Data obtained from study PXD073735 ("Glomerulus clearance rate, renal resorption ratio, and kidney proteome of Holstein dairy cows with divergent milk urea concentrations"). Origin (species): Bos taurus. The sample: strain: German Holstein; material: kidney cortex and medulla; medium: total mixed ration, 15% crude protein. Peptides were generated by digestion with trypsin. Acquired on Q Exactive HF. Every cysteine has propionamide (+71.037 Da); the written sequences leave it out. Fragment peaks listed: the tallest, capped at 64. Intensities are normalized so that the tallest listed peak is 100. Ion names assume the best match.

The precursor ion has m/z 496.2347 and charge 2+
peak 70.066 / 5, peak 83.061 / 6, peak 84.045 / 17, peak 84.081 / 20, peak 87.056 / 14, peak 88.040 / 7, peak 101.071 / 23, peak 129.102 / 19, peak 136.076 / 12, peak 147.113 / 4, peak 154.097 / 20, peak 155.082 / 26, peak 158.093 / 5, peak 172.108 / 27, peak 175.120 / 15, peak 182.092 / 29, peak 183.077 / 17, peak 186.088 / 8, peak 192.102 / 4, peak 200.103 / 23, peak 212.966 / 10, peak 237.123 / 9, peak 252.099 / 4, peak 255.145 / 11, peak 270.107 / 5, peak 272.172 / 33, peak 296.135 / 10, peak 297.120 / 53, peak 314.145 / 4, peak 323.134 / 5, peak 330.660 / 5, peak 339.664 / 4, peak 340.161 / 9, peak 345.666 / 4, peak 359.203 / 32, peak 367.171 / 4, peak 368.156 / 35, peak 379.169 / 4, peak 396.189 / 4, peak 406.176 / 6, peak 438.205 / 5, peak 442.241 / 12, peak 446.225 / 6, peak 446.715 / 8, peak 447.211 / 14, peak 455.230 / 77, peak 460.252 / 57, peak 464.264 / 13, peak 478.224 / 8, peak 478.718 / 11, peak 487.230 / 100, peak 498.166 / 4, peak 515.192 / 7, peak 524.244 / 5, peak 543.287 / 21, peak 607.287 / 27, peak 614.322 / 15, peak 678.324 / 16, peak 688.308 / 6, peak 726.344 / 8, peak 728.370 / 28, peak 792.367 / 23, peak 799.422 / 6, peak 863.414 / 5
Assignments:
175.120  y1
272.172  y2
359.203  y3
460.252  y4
607.287  y5
678.324  y6
339.664  y6++
792.367  y7
200.103  b2
314.145  b3
158.093  y1-NH3
255.145  y2-NH3
442.241  y4-H2O
543.287  y5-CH4SO
614.322  y6-CH4SO
330.660  y6-H2O++
728.370  y7-CH4SO
182.092  b2-H2O
183.077  b2-NH3
296.135  b3-H2O
297.120  b3-NH3
367.171  b4-H2O
368.156  b4-NH3
515.192  b5-NH3
101.071  a1
172.108  a2
487.230  precursor-H2O++
186.088  internal AN
70.066  immonium P
84.045  immonium Q-NH3
87.056  immonium N
Suggested sequence: QANAM[Oxidation]TSPR
Conf.: 99%
Runners-up: nothing close
Modified residues: oxidation on M5; Formula: C38H66N14O15S; Precursor mass error: -0.4 ppm; Matched intensity: 66%; Cleavages seen: 7 of 8; Protein: Sulfotransferase (LOC100300896, A0AAA9RW31); Taxon: Bos taurus; Order not fixed by the main ion series: Q1-A2